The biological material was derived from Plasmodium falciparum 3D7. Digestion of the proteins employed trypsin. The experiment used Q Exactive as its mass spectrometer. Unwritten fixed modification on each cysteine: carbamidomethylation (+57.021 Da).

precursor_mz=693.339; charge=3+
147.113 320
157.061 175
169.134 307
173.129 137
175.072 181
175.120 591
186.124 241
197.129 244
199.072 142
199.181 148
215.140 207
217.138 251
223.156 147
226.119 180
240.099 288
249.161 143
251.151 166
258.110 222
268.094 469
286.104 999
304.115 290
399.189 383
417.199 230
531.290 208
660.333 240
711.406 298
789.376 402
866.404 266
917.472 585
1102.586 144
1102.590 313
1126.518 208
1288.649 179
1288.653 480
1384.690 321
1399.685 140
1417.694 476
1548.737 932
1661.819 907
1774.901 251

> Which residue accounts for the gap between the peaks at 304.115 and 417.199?
That is a gap of 113.084, so it matches leucine or isoleucine (L/I) (residue mass 113.084).

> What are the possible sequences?
DSTLIMEGEGKKEEINER - 99%

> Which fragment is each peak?
a2 at 175.07, y1 at 175.12, internal GK at 186.12, internal TL-H2O at 197.13, internal TL at 215.14, b3-H2O at 286.10, b3 at 304.12, b4-H2O at 399.19, b4 at 417.20, y4 at 531.29, y5 at 660.33, y6 at 789.38, y7 at 917.47, y9 at 1102.59, y11 at 1288.65, y12-H2O at 1399.69, y12 at 1417.69, y13 at 1548.74, y14 at 1661.82, y15 at 1774.90

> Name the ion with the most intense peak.
Peak at m/z 286.104, assigned b3-H2O: the first 3 residues (DST), charge 1+ after loss of water.

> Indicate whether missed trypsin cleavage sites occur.
After K11 and K12; 2 in total.

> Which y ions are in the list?
y1, y4, y5, y6, y7, y9, y11, y12, y13, y14 and y15.